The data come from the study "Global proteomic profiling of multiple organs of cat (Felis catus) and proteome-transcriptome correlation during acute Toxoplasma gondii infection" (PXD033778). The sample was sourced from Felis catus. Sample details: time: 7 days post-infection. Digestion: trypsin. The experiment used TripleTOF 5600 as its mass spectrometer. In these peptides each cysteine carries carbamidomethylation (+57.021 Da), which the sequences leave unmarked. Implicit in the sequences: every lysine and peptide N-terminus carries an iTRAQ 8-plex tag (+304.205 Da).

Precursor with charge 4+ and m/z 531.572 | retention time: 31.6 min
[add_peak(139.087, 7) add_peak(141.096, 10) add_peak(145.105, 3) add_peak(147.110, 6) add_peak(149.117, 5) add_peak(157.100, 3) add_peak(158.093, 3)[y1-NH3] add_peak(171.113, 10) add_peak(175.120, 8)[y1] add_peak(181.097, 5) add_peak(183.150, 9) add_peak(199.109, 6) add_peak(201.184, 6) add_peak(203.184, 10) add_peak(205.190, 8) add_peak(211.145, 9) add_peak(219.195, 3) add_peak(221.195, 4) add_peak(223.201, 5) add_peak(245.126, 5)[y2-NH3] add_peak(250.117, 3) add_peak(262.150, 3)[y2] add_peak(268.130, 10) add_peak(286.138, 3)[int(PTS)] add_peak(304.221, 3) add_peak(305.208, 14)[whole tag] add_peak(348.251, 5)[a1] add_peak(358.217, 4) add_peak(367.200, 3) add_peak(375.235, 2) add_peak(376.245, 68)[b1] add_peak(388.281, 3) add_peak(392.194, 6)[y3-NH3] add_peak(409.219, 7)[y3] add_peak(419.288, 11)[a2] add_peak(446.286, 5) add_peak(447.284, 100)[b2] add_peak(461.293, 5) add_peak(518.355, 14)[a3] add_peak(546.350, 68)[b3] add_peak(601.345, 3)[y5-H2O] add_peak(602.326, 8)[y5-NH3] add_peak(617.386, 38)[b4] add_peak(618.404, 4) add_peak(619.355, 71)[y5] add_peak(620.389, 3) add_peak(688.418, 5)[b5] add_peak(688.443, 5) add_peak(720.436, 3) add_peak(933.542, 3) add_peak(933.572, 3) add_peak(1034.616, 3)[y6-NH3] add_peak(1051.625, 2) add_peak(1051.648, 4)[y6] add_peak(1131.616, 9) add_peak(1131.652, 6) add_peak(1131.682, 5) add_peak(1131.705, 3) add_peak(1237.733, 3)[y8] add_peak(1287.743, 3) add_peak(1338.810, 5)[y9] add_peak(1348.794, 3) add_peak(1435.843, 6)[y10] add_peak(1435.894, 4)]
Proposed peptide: AAVAAPTSVKPIFSR
Confidence in the match: high
Lower-ranked matches: none
Formula: C83[13C]14H163N25[15N]2O25 | Monoisotopic mass: 2122.2724 Da | Explained intensity: 69% | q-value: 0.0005 | Protein: NADH dehydrogenase [ubiquinone] 1 alpha subcomplex subunit 6 (NDUFA6, A0ABI7ZHZ0) | Location: 9-23 | Organism: Felis catus | Stretches of unproven order: S8-V9, P11-I12